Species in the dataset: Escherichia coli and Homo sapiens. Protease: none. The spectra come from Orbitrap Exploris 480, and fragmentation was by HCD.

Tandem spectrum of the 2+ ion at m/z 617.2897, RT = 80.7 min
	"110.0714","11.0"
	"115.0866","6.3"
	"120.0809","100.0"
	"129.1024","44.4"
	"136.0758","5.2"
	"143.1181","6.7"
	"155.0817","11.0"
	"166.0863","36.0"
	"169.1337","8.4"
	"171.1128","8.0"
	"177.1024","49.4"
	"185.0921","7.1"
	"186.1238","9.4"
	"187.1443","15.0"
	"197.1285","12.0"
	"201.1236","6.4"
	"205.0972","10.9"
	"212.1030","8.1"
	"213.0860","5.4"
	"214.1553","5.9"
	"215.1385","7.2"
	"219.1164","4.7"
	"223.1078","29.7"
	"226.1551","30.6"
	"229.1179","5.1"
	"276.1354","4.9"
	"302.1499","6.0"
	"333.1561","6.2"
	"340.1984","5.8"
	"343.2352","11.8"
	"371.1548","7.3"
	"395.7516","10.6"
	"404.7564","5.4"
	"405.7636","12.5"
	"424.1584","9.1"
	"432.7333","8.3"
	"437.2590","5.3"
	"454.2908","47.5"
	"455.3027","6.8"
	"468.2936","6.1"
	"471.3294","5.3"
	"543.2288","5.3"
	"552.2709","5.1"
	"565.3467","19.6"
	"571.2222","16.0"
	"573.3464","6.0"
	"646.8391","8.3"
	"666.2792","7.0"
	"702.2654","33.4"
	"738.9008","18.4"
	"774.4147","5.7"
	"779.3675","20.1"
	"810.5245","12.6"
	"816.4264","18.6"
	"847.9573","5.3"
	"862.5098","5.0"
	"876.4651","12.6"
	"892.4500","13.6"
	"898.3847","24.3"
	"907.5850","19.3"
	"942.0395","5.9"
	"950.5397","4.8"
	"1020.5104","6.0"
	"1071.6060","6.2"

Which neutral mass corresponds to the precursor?
Neutral mass = 2 × (m/z − 1.00728) = 1232.565 Da.

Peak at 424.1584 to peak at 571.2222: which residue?
That is a gap of 147.0638, so it matches phenylalanine (F) (residue mass 147.0684).

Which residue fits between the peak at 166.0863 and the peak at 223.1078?
A residue mass of 57.0215, that of glycine (G), matches the observed gap of 57.0215.

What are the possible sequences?
NDGHFMPVLGF
How sure: 99%
Other possibilities: -

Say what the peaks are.
* 166.0863 = y1
* 223.1078 = y2
* 424.1584 = b4
* 571.2222 = b5
* 702.2654 = b6
* 898.3847 = b8
* 205.0972 = y2-18
* 543.2288 = a5
* 110.0714 = immonium H
* 120.0809 = immonium F

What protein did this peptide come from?
Aldo-keto reductase family 1 member C1 (AKR1C1, Q04828, Homo sapiens), residues 11 to 21 (other genes whose proteins hold it: 3).

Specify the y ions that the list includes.
y1 and y2.

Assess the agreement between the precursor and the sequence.
m/z calculated: 617.2897. Resulting error: 0.0 ppm.

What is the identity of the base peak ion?
That's immonium F at m/z 120.0809, in other words the immonium ion of phenylalanine.